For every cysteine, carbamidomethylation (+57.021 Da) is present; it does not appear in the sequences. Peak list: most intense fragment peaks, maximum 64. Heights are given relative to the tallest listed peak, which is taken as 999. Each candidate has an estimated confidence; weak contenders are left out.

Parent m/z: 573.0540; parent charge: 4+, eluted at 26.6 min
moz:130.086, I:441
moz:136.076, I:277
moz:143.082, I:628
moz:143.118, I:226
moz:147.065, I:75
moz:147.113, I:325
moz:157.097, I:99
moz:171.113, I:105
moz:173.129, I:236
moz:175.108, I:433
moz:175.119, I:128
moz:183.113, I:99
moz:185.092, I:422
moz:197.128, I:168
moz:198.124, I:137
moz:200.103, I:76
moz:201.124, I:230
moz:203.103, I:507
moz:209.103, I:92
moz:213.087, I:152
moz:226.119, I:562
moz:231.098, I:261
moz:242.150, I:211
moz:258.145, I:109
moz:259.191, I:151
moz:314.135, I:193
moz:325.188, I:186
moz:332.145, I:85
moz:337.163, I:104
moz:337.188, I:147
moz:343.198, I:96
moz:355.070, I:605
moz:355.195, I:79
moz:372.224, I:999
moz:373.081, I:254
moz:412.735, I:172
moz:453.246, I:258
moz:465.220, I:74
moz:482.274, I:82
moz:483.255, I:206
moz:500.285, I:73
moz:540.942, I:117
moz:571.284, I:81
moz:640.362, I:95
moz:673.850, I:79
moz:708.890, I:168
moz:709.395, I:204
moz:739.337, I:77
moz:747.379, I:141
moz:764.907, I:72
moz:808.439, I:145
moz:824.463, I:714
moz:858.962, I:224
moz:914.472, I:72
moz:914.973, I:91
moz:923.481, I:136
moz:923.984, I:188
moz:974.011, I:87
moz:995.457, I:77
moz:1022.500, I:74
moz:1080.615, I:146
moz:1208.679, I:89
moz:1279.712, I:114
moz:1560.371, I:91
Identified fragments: y1+ +K = 147.113; y3+ +PQ = 372.224; y4+ +Q = 500.285; y7+ +PQV = 824.463; y7++ = 412.735; y10+ +GAK = 1080.615; y11+ +Q = 1208.679; y12+ +A = 1279.712; y12++ = 640.362; y13++ +H = 708.890; y15++ +AQ = 808.439; y16++ +T = 858.962; y17++ +E = 923.481; y18++ +T = 974.011; b2+ +AA = 143.082; b3+ +V = 242.150; b4+ +T = 343.198; y1-NH3+ = 130.086; y2-NH3+ = 258.145; y3-NH3+ = 355.195; y4-H2O+ = 482.274; y4-NH3+ = 483.255; y17-H2O++ = 914.472; y17-NH3++ = 914.973; b4-H2O+ = 325.188; int(AV-CO) = 143.118; int(AV) = 171.113; int(VT-CO) = 173.129; int(TT-CO) = 175.108; int(VT-H2O) = 183.113; int(TT-H2O) = 185.092; int(PQ-CO) = 198.124; int(AQ) = 200.103; int(VT) = 201.124; int(TT) = 203.103; int(HA) = 209.103; int(TE-H2O) = 213.087; int(PQ) = 226.119; int(TE) = 231.098; int(TTE-H2O) = 314.135; int(TTE) = 332.145; int(AQH) = 337.163; int(PQVQ) = 453.246; int(QHAQ) = 465.220; y13++ iso1 = 709.395; y17++ iso1 = 923.984
Hits:
1) AAVTTETAQHAQGAKPQVQPQK - firm
Molecular formula: C97H161N31O33; Calculated mass: 2288.1873 Da; Mass error: -0.2 ppm; Cleavages seen: 14 of 21; Taxon: Homo sapiens; Measured neutral mass: 2288.187 Da; Residues whose order the peaks leave open: A8-Q9, G13-K15, P16-V18, P20-Q21

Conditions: The biological source of the sample is Homo sapiens. MS2 fragmentation method: HCD.